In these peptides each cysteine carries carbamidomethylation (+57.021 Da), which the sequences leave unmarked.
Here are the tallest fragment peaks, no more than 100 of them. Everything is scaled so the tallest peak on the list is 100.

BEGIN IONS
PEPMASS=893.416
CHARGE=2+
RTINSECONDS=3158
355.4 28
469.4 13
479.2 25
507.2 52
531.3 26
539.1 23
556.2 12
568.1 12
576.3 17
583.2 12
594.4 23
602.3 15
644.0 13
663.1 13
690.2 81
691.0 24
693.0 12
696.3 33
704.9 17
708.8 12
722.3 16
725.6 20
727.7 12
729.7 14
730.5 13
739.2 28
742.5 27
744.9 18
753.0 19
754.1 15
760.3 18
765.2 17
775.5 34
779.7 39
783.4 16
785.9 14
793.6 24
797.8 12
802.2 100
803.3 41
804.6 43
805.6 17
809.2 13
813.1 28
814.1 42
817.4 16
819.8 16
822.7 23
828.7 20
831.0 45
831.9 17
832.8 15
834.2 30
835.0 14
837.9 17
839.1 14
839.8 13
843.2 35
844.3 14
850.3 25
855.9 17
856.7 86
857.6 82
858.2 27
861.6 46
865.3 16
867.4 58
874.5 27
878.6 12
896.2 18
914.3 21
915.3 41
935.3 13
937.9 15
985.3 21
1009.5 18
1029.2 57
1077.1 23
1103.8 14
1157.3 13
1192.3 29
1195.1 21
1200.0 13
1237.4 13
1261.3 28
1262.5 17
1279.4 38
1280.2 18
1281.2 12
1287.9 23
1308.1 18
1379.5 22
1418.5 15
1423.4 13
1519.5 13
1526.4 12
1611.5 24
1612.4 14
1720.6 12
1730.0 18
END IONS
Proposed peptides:
1) (pyro)-QAPQVSYDGPGTAADGLR (firm)
Molecular formula: C76H116N22O28 | Monoisotopic mass: 1784.8329 Da | Explained intensity: 23% | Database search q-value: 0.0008 | Protein: DUF1329 domain-containing protein (PP_0766, Q88PT2) | Position in protein: 267-284 | Species: Pseudomonas putida
Fragment assignments: b5+ 507.2 | y5+ 531.3 | y6+ 602.3 | y14++ 690.2 | b7-H2O+ 739.2 | y8+ 760.3 | y16++ 802.2 | y17++ 837.9 | y10+ 914.3 | y11+ 1029.2 | y12+ 1192.3 | b13-H2O+ 1237.4 | y13+ 1279.4 | y13+ 13C 1280.2 | b15-H2O+ 1423.4 | b17+ 1611.5 | b17+ 13C 1612.4

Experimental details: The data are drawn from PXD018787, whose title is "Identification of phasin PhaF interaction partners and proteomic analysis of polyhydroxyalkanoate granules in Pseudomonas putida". organism=Pseudomonas putida KT2440. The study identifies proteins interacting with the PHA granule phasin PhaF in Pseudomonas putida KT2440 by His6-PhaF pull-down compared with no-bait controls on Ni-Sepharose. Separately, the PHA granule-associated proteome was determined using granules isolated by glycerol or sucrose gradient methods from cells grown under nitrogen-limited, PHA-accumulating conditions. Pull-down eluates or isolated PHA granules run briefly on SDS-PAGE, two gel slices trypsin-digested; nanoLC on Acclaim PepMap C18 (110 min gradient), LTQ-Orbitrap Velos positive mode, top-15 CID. Recorded for this sample: strain: KT2440; material: PHA granules; medium: M63 nitrogen-limited minimal medium with 15 mM sodium octanoate; time: 24 hours; extract: glycerol gradient granule isolation. The peptides result from digestion with trypsin. Which instrument and fragmentation? LTQ Orbitrap Velos and CID. Fragment masses are of low resolution, good to about 0.5 m/z.